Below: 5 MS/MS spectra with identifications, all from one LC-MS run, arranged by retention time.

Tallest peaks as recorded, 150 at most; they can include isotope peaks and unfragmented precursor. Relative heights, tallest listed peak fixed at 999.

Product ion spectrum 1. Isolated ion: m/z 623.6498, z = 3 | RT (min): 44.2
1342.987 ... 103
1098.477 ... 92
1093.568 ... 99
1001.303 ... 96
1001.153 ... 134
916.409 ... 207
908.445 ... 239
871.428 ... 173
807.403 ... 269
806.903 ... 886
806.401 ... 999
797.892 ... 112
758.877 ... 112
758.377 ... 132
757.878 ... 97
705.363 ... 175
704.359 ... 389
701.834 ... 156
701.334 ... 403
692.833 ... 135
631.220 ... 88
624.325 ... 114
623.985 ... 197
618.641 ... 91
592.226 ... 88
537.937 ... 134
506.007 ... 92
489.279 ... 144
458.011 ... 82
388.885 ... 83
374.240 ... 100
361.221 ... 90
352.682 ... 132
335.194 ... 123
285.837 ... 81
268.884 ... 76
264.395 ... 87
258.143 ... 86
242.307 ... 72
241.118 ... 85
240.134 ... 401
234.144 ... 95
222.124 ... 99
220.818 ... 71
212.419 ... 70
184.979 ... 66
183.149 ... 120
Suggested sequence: KEPIADREPEPGSQTSK - high
Peaks accounted for:
* 806.401 = y15++
* 806.903 = y15++ isotope
* 701.334 = y13++
* 240.134 = b2-H2O+
* 704.359 = y7+
* 807.403 = y15++ 2nd isotope
* 705.363 = y7+ isotope
* 701.834 = y13++ isotope
* 537.937 = y15+++
* 758.377 = y14++ isotope
* 352.682 = y7++
* 335.194 = y3+
* 797.892 = y15-NH3++
* 758.877 = y14++ 2nd isotope
* 757.878 = y14++
* 234.144 = y2+
* 258.143 = b2+
* 241.118 = b2-NH3+

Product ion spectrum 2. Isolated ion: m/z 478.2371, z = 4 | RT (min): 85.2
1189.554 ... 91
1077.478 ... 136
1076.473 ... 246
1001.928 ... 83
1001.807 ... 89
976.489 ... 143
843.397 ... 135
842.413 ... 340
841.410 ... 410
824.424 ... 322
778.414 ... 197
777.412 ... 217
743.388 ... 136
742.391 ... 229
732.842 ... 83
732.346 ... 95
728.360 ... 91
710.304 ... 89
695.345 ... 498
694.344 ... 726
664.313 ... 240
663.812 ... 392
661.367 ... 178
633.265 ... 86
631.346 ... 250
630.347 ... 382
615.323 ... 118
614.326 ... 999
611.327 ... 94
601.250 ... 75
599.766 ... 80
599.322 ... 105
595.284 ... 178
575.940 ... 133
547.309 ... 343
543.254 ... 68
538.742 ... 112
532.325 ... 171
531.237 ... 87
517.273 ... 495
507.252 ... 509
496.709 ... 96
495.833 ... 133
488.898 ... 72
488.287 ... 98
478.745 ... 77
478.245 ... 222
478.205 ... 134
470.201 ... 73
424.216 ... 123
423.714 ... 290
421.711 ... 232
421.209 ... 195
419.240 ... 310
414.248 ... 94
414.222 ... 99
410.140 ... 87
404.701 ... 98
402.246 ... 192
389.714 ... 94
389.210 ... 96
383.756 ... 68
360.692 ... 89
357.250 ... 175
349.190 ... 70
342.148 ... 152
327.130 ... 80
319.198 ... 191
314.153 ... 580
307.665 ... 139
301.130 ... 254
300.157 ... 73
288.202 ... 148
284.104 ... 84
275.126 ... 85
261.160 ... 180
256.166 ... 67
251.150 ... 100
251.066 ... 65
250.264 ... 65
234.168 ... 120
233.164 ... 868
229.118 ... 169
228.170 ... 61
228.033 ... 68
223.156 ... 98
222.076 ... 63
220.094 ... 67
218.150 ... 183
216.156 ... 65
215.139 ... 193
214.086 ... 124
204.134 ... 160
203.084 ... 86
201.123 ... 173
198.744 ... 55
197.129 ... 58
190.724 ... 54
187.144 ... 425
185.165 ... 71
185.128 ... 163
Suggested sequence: ALVYHHIDDNREGWGK - high
Peaks accounted for:
* 663.812 = y11++
* 423.714 = y7++
* 1076.473 = y9+
* 664.313 = y11++ isotope
* 595.284 = y10++
* 185.128 = b2+
* 204.134 = y2+
* 1077.478 = y9+ isotope
* 575.940 = y14+++
* 424.216 = y7++ isotope
* 538.742 = y9++
* 1189.554 = y10+

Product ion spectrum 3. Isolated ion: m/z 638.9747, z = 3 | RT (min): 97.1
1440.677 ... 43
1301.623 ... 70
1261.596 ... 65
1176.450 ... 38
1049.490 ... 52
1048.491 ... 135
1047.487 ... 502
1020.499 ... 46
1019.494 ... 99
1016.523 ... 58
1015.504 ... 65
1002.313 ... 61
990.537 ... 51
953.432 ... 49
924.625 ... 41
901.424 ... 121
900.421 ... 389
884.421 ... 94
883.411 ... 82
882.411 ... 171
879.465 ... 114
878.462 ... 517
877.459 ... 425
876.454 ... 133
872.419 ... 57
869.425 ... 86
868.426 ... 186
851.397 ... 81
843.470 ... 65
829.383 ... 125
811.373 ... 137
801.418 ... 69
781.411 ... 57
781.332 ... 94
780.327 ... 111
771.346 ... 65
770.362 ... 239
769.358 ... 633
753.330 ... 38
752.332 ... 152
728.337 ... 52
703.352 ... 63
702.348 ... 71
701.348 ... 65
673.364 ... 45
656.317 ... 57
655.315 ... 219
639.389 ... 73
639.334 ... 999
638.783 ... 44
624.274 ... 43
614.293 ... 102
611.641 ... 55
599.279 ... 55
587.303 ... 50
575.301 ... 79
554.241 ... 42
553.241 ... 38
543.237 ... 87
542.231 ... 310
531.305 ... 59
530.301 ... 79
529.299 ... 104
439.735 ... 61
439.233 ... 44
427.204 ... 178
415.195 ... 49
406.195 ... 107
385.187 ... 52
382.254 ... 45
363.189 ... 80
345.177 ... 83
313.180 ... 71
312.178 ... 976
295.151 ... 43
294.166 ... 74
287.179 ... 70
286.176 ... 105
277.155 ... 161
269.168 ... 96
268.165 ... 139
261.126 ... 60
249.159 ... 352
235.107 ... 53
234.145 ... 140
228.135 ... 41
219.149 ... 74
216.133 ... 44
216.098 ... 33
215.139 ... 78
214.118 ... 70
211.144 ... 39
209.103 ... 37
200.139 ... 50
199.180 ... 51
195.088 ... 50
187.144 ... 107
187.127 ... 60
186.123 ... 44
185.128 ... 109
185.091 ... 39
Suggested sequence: YLEAHGGTAFVNLDDHR - very high
Peaks accounted for:
* 312.178 = y2+
* 769.358 = y6+
* 1047.487 = b10+
* 900.421 = b9+
* 249.159 = a2+
* 542.231 = y4+
* 770.362 = y6+ isotope
* 655.315 = y5+
* 868.426 = y7+
* 427.204 = y3+
* 882.411 = b9-H2O+
* 277.155 = b2+
* 752.332 = y6-NH3+
* 811.373 = b8-H2O+
* 1048.491 = b10+ isotope
* 829.383 = b8+
* 901.424 = b9+ isotope
* 406.195 = b3+
* 614.293 = b5+
* 1019.494 = a10+
* 543.237 = y4+ isotope
* 869.425 = y7+ isotope
* 883.411 = b9-H2O+ isotope
* 851.397 = y7-NH3+
* 294.166 = y2-H2O+
* 313.180 = y2+ isotope
* 214.118 = internal-VN
* 1301.623 = y12+
* 1015.504 = y8+
* 872.419 = a9+
* 656.317 = y5+ isotope
* 385.187 = y6++
* 728.337 = b7+
* 1049.490 = b10+ 2nd isotope
* 195.088 = internal-HG
* 200.139 = internal-NL-CO
* 415.195 = b8++
* 1020.499 = a10+ isotope
* 186.123 = internal-VN-CO
* 295.151 = y2-NH3+
* 228.135 = internal-NL
* 753.330 = y6-NH3+ isotope
* 209.103 = internal-AH
* 216.098 = internal-GGT

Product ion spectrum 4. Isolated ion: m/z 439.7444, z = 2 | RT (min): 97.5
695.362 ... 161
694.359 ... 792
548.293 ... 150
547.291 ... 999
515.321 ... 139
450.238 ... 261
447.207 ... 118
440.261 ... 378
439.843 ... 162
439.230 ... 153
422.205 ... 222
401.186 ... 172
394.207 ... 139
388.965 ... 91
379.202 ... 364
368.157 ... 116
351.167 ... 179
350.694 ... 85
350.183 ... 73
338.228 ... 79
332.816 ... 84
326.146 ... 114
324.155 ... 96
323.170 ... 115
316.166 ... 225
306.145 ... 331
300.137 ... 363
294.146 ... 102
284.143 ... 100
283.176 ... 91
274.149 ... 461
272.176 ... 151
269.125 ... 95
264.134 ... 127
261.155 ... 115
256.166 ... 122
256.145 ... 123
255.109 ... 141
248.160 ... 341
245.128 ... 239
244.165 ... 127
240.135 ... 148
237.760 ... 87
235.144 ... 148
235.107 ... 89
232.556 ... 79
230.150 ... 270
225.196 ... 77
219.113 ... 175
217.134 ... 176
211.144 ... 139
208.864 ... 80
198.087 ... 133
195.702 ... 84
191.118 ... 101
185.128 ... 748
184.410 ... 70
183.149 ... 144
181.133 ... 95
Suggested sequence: AIFPAMTK - very high
Peaks accounted for:
* 547.291 = y5+
* 694.359 = y6+
* 185.128 = b2+
* 274.149 = y5++
* 379.202 = y3+
* 300.137 = internal-PAM
* 248.160 = y2+
* 230.150 = y2-H2O+
* 450.238 = y4+
* 245.128 = internal-FP
* 316.166 = internal-FPA
* 217.134 = internal-FP-CO
* 401.186 = internal-PAMT
* 695.362 = y6+ isotope
* 548.293 = y5+ isotope
* 447.207 = internal-FPAM

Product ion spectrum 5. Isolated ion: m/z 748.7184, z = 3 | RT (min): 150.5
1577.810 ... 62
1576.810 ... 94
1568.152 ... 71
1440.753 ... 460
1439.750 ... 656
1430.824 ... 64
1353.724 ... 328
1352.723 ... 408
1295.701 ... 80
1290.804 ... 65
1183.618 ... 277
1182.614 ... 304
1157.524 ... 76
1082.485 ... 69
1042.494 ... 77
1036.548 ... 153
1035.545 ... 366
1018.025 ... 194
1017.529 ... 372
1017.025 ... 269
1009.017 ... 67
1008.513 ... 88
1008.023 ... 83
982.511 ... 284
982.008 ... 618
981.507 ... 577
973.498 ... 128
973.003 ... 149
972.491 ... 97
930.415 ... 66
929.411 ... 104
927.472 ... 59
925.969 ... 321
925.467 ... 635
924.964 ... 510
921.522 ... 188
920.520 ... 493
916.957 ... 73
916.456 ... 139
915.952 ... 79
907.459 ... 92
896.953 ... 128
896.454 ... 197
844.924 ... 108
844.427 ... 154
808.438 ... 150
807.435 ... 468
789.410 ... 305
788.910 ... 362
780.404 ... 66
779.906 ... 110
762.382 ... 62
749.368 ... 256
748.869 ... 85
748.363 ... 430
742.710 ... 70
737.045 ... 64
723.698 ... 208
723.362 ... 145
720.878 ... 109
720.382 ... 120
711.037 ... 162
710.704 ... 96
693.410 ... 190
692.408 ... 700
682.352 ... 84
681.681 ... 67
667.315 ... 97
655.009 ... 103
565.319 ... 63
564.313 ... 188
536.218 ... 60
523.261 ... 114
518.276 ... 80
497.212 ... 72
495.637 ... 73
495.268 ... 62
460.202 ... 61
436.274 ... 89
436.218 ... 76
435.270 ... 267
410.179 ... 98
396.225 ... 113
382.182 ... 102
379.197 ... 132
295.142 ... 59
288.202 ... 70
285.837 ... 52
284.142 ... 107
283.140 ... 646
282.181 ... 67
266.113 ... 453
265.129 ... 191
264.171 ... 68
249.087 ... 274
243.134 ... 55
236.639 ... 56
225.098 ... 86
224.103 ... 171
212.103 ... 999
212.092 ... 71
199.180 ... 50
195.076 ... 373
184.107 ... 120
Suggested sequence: NPALGSQHSGLFDLDKEFLR - very high
Peaks accounted for:
* 212.103 = b2+
* 692.408 = y5+
* 1439.750 = y12+
* 283.140 = b3+
* 925.467 = y16++ isotope
* 982.008 = y17++ isotope
* 981.507 = y17++
* 924.964 = y16++
* 920.520 = y7+
* 807.435 = y6+
* 1440.753 = y12+ isotope
* 266.113 = b3-NH3+
* 1352.723 = y11+
* 195.076 = b2-NH3+
* 1017.529 = y8-H2O+
* 1035.545 = y8+
* 788.910 = y13++
* 1353.724 = y11+ isotope
* 925.969 = y16++ 2nd isotope
* 789.410 = y13++ isotope
* 1182.614 = y9+
* 982.511 = y17++ 2nd isotope
* 1183.618 = y9+ isotope
* 1017.025 = y18++
* 435.270 = y3+
* 896.454 = y15++
* 265.129 = b3-H2O+
* 693.410 = y5+ isotope
* 564.313 = y4+
* 921.522 = y7+ isotope
* 711.037 = y19+++ isotope
* 844.427 = y14-NH3++
* 1036.548 = y8+ isotope
* 808.438 = y6+ isotope
* 916.456 = y16-NH3++
* 379.197 = b4-NH3+
* 896.953 = y15++ isotope
* 720.382 = y12++
* 184.107 = a2+
* 523.261 = b11-NH3++
* 396.225 = b4+
* 779.906 = y13-H2O++
* 720.878 = y12++ isotope
* 844.924 = y14-NH3++ isotope
* 284.142 = b3+ isotope
* 410.179 = internal-GSQH
* 710.704 = y19+++
* 1576.810 = y13+
* 436.274 = y3+ isotope
* 225.098 = internal-HS
* 1008.023 = y18-H2O++
* 1295.701 = y10+
* 518.276 = y8++
* 915.952 = y16-H2O++
* 436.218 = b5-NH3+
* 916.957 = y16-NH3++ isotope
* 742.710 = p-H2O+++
* 288.202 = y2+
* 282.181 = internal-PAL
* 780.404 = y13-H2O++ isotope
* 565.319 = y4+ isotope
* 1577.810 = y13+ isotope

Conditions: The sample is from Chlorobaculum tepidum TLS. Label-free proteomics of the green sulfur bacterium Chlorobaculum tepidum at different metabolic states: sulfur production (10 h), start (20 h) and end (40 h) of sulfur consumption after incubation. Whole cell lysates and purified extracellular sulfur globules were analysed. Sample conditions: material: whole cell lysate; time: 20 hours post incubation. Digestion: trypsin. Ion dissociation was performed by HCD.